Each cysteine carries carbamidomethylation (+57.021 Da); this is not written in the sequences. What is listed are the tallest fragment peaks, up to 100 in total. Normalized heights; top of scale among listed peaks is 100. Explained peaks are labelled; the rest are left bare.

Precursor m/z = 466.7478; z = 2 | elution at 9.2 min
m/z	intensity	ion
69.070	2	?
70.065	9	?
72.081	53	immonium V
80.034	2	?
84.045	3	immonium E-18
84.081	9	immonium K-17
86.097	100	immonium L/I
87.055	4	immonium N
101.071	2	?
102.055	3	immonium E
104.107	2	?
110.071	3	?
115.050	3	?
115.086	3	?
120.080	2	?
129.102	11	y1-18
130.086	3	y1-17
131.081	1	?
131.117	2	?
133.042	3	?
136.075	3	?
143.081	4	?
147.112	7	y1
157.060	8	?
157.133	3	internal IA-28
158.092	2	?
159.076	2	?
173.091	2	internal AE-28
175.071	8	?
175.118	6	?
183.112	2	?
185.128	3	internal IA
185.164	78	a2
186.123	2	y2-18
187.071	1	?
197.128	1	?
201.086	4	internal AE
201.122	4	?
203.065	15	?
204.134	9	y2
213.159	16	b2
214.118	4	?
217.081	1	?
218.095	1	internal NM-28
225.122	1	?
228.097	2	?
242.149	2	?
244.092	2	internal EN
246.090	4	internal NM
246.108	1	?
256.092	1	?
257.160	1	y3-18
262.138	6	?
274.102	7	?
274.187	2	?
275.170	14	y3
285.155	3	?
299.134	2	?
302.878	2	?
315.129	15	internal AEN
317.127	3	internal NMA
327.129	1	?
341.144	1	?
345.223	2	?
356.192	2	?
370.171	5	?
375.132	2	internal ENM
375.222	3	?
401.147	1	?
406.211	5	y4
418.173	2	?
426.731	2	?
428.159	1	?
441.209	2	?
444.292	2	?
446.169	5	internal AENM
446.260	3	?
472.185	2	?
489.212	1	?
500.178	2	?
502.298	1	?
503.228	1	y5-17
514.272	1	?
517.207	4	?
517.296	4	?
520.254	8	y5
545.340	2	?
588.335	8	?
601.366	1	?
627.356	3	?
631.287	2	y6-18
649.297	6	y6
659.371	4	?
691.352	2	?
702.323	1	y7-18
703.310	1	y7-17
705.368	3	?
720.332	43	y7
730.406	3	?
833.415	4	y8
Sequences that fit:
* VIAENMAGK (prob. 99%)
PTMs: none | Calculated monoisotopic mass: 931.4797 Da | Mass error: +1.4 ppm | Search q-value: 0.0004 | Species: Mus musculus
Probable second peptide in the scan: SNAAAAALDK (2+, m/z 466.24): y2 262.138, y3 375.222, y4 446.260, y5 517.296, y6 588.335, y7 659.371, y8 730.406

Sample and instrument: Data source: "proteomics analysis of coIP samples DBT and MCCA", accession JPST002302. Sample organism: Mus musculus. Experimental condition: genotype: wild type; treatment: anti-MCCA antibody pull-down. The proteins were cleaved with trypsin. MS2 spectra: HCD, acquired on Q Exactive.